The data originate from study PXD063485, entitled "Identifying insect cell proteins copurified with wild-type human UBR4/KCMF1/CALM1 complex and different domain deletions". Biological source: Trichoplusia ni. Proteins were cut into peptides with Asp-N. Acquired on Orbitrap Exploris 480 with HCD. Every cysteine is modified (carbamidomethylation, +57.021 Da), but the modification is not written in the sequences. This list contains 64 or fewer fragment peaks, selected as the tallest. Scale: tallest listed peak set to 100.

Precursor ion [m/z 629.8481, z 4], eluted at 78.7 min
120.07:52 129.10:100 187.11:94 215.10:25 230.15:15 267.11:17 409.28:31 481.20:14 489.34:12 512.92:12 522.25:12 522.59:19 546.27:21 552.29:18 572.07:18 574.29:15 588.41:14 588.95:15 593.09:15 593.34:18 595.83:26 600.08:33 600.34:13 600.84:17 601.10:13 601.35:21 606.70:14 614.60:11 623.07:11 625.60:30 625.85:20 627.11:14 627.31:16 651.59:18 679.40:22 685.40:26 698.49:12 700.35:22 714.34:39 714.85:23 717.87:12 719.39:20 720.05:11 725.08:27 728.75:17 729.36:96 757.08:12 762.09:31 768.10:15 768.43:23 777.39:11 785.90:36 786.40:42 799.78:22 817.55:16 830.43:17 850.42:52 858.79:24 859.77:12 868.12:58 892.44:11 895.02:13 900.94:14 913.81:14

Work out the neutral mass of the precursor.
That works out to 2515.363 Da: (m/z − 1.00728) × 4.

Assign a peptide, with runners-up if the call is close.
DVEHKYARITEDLETKVKKLT - 99%

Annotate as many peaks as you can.
729.36 → b12^2
187.11 → a2
850.42 → b14^2
120.07 → y1
786.40 → b13^2 isotope
785.90 → b13^2
409.28 → y7^2
762.09 → b19^3
625.60 → prec-NH3^4
725.08 → y18^3
215.10 → b2
768.43 → y19^3 isotope
679.40 → y17^3
799.78 → b20^3
625.85 → prec-NH3^4 isotope
719.39 → b18^3
267.11 → EH internal
817.55 → y7
230.15 → TK internal
768.10 → y19^3
588.41 → y5
481.20 → b4
900.94 → b15^2
698.49 → y6-H2O
489.34 → y4
892.44 → b15-NH3^2
777.39 → b13-NH3^2

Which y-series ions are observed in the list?
y1, y4, y5, y7, y17, y18 and y19.

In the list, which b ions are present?
b2, b4, b12, b13, b14, b15, b18, b19 and b20.